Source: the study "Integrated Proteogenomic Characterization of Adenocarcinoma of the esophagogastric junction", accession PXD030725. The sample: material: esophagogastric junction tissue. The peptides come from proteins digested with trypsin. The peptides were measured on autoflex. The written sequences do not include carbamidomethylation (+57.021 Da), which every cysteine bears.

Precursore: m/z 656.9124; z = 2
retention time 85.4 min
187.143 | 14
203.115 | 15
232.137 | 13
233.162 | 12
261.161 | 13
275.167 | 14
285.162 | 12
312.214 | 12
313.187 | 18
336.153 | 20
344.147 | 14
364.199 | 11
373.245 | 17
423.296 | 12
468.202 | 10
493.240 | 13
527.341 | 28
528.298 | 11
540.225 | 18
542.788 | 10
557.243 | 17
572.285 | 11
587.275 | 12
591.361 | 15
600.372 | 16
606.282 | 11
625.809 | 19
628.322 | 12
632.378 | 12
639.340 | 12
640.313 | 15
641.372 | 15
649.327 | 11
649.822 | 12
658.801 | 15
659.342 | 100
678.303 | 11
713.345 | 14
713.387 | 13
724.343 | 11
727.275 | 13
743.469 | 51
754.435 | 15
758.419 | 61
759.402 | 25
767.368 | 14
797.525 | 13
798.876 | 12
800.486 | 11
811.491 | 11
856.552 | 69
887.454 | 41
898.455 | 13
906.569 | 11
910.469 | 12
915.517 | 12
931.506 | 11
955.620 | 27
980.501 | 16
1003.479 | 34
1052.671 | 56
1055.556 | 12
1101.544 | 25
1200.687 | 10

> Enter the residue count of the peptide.
A total of 11 residues.

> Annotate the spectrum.
275.167 is y2 +QK; 743.469 is y6; 856.552 is y7 +L; 955.620 is y8 +V; 1052.671 is y9 +P; 600.372 is y10^2+ +F; 261.161 is b2 +IF; 591.361 is y10-H2O^2+; 233.162 is a2; 423.296 is internal-PVLI

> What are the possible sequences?
- IFPVLIEILQK: high, 99%